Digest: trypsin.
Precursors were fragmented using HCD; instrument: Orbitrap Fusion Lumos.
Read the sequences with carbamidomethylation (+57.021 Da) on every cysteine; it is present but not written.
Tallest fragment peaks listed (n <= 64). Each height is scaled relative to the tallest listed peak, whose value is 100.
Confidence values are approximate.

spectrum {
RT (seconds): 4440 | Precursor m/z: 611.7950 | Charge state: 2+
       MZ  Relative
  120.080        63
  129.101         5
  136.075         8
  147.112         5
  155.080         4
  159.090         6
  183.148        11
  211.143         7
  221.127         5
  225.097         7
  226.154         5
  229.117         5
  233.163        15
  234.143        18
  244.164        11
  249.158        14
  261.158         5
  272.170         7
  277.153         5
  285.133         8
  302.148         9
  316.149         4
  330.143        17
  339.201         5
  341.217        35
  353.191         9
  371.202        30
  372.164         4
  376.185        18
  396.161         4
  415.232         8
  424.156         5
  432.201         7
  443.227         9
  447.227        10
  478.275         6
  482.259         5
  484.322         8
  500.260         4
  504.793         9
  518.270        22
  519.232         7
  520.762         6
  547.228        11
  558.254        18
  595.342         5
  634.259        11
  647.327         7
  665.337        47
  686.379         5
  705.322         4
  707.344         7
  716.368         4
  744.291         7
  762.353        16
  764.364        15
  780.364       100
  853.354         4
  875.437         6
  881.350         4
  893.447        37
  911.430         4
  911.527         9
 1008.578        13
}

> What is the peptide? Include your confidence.
1) (pyro)-QAFLDFFHSK [99%]

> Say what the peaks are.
{"y1": 147.112, "y2": 234.143, "y3": 371.202, "y4": 518.270, "y5": 665.337, "y6": 780.364, "y7": 893.447, "y7 2+": 447.227, "y8 2+": 520.762, "b3": 330.143, "b4": 443.227, "b5": 558.254, "b6": 705.322, "y1-H2O": 129.101, "y3-H2O": 353.191, "y4-H2O": 500.260, "y5-H2O": 647.327, "y6-H2O": 762.353, "y7-H2O": 875.437, "a2": 155.080, "a3": 302.148, "a4": 415.232, "internal-HS": 225.097, "internal-LD": 229.117, "internal-FL-CO": 233.163, "internal-FL": 261.158, "internal-FH": 285.133, "internal-FHS": 372.164, "internal-FLD": 376.185, "internal-FFH": 432.201, "internal-FFHS": 519.232, "internal-DFFH": 547.228, "Imm-F": 120.080}

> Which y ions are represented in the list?
y1, y2, y3, y4, y5, y6, y7 and y8.